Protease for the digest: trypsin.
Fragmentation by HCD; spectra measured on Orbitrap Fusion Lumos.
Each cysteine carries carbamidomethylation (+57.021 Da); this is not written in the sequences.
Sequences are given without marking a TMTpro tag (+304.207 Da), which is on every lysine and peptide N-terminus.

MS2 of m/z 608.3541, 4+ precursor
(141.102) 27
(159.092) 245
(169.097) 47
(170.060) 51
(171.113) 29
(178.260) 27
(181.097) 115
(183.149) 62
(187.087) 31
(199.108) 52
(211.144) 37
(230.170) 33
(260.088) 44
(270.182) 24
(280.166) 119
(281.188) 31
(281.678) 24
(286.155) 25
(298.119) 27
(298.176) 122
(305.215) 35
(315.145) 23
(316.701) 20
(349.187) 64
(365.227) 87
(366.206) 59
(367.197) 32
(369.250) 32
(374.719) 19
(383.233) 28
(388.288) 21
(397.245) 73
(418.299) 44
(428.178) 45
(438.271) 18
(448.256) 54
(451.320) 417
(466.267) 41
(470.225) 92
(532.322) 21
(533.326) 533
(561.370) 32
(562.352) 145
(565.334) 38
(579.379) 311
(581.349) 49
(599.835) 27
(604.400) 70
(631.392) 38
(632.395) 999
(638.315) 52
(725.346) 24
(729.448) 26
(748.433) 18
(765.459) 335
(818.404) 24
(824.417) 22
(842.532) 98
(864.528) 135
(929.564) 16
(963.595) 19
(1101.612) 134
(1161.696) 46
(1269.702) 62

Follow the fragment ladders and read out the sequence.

Neutral precursor mass: 2429.387 Da, from m/z 608.3541 at charge 4+.

y ions: C-terminus first, starting mass water plus a proton (19.018):
y1 451.320: +432.302 = K(+304.21)
y2 579.379: +128.059 = Q
y3 765.459: +186.080 = W
y4 864.528: +99.069 = V
y5 963.595: +99.067 = V
y7 1161.696: +198.101 = possibly P + T
Remainder from the last y ion to MH+: 1268.70 = a gap (residues unknown)

From the N-terminus, the b series, with one proton (1.007) as its origin:
b1 418.299: +417.292 = L/I with the terminal +304.21
b2 533.326: +115.027 = D
b3 632.395: +99.069 = V
b4 729.448: +97.053 = P
b5 842.532: +113.084 = L/I
b6 929.564: +87.032 = S
b8 1101.612: +172.048 = possibly D + G
b10 1269.702: +168.090 = possibly A + P

The steps fix LDVPLS[172.048 Da][168.090 Da][198.101 Da]VVWQK, where a mass stands for residues that they leave open. Read L as L or I.

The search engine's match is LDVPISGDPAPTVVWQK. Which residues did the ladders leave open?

172.048: GD, 172.048 by calculation
168.090: PA, 168.090 by calculation
198.101: PT, 198.100 by calculation
The whole peptide comes to 2429.382 Da, against 2429.387 measured.

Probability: 99%
Fragment assignments: {"int. PA-28": 141.102, "immonium W": 159.092, "int. PA": 169.097, "int. PT-28": 171.113, "int. PT-18": 181.097, "int. PI-28": 183.149, "int. PT": 199.108, "int. PI": 211.144, "int. SGD": 260.088, "int. PIS-18": 280.166, "y2-17^2": 281.678, "int. VW": 286.155, "int. PIS": 298.176, "intact tag": 305.215, "int. WQ": 315.145, "int. PAPT": 367.197, "y3-17^2": 374.719, "y3^2": 383.233, "int. VPIS": 397.245, "b1": 418.299, "y1": 451.320, "int. PAPTV": 466.267, "int. PISGD": 470.225, "b2": 533.326, "y2-18": 561.370, "y2-17": 562.352, "int. PAPTVV": 565.334, "y2": 579.379, "y7^2": 581.349, "a3": 604.400, "b3": 632.395, "b4": 729.448, "y3-17": 748.433, "y3": 765.459, "b5": 842.532, "y4": 864.528, "b6": 929.564, "y5": 963.595, "b8": 1101.612, "y7": 1161.696, "b10": 1269.702}